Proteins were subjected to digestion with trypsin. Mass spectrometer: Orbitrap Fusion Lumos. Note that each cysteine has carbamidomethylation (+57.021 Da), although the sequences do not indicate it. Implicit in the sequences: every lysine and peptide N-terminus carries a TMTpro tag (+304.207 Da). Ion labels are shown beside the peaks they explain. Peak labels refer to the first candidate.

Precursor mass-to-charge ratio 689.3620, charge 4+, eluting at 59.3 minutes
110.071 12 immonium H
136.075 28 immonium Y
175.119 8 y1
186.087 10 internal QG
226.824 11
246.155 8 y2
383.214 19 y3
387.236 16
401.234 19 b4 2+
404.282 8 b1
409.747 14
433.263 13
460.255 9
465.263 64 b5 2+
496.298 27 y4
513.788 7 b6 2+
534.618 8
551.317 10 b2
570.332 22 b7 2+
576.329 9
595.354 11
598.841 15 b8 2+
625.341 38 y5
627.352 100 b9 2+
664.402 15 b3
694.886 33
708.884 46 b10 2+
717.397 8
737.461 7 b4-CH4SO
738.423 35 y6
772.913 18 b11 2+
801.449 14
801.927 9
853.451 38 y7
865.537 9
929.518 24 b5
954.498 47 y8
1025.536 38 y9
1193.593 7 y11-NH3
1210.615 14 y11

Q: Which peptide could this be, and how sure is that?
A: {"VM[Oxidation]IHQPLGGYQGQATDIEIHAR": 0.99}

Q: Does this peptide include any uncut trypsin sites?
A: Zero missed sites.

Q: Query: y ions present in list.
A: y1, y2, y3, y4, y5, y6, y7, y8, y9 and y11.

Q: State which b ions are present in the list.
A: b1, b2, b3, b4, b5, b6, b7, b8, b9, b10 and b11.

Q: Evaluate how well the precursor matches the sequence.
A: Error -2.0 ppm vs. calculated m/z 689.3634.